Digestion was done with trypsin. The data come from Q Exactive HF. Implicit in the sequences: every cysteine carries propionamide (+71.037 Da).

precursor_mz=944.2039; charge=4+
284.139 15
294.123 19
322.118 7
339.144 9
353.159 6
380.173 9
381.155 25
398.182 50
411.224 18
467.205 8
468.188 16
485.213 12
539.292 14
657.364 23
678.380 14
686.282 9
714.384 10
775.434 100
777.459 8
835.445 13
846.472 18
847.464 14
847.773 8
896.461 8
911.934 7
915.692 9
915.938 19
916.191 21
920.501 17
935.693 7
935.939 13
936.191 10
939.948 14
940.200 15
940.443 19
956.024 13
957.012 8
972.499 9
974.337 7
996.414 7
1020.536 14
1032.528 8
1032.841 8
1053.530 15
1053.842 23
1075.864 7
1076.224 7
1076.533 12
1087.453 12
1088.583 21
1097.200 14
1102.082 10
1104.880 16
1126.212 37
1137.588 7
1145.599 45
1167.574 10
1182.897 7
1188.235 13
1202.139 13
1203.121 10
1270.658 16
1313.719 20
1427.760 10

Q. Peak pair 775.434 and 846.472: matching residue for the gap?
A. Taking the difference yields 71.038, in agreement with alanine (A), residue mass 71.037.

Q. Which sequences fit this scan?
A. NPWSMDENLM(ox)HISYEAGILENPKNQAPPGLYTK
Certainty: 95%

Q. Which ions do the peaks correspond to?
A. [(411.224, "y3"), (678.380, "y6"), (775.434, "y7"), (846.472, "y8"), (1088.583, "y10"), (1313.719, "y12"), (657.364, "y12++"), (1427.760, "y13"), (714.384, "y13++"), (835.445, "y15++"), (920.501, "y17++"), (956.024, "y18++"), (1020.536, "y19++"), (1102.082, "y20++"), (1145.599, "y21++"), (1202.139, "y22++"), (1270.658, "y23++"), (896.461, "y24+++"), (1053.530, "y28+++"), (1097.200, "y29+++"), (1126.212, "y30+++"), (1188.235, "y31+++"), (915.692, "y32++++"), (398.182, "b3"), (485.213, "b4"), (1087.453, "b9"), (686.282, "b11++"), (996.414, "b17++"), (380.173, "b3-H2O"), (381.155, "b3-NH3"), (467.205, "b4-H2O"), (468.188, "b4-NH3"), (939.948, "p-NH3++++"), (284.139, "internal PW"), (539.292, "internal PKNQA"), (915.938, "y32++++ 13C"), (916.191, "y32++++ 13C2"), (940.200, "p-NH3++++ 13C"), (940.443, "p-NH3++++ 13C2")]